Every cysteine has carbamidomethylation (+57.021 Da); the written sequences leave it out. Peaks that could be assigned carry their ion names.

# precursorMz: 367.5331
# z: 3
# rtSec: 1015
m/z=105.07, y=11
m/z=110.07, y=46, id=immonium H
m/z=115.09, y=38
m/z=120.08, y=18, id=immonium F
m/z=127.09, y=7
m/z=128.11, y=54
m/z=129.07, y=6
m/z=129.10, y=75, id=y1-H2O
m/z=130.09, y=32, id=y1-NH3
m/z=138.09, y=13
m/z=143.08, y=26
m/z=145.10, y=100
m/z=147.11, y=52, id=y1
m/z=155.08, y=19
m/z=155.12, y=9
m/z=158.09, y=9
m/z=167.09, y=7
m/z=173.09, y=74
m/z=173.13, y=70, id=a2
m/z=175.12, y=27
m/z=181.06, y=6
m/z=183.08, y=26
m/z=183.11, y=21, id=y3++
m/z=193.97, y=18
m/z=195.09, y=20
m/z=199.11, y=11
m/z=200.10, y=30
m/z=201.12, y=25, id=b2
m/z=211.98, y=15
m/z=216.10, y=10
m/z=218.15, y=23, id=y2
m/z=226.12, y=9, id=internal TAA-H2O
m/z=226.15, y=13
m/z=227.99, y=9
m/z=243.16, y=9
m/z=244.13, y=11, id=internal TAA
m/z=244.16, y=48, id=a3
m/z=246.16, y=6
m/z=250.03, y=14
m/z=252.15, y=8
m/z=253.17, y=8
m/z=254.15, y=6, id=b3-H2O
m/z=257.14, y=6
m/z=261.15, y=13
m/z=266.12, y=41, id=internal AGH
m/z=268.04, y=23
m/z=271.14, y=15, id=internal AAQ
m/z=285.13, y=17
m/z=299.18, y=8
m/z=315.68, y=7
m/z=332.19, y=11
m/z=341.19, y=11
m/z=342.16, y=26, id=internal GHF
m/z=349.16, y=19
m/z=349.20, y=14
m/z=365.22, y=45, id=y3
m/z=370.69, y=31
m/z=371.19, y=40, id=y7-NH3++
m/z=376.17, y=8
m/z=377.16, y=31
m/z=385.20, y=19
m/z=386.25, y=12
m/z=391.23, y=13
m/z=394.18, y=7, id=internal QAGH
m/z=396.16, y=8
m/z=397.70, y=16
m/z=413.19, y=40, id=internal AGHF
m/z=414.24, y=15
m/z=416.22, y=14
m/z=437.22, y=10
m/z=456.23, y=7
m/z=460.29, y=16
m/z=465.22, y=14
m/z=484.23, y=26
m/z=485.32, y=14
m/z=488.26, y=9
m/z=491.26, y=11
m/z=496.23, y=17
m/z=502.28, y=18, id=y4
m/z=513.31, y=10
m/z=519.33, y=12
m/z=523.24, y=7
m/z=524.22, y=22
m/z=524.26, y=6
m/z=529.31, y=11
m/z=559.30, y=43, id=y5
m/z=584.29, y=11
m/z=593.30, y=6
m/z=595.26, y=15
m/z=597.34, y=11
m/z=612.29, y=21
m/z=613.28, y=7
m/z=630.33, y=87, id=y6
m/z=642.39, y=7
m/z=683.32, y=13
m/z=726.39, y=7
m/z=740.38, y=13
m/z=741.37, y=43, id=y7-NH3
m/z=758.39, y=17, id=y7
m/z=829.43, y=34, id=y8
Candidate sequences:
#1 VTAAQAGHFAK: 99%
Mods: none
Mass error: +0.0 ppm
Intensity explained: 43%
Precursor neutral mass: 1099.577 Da
Order taken from the database: V1-T2

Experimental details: Enzyme used for proteolysis: trypsin. Spectra from Orbitrap Fusion Lumos, fragmentation method HCD.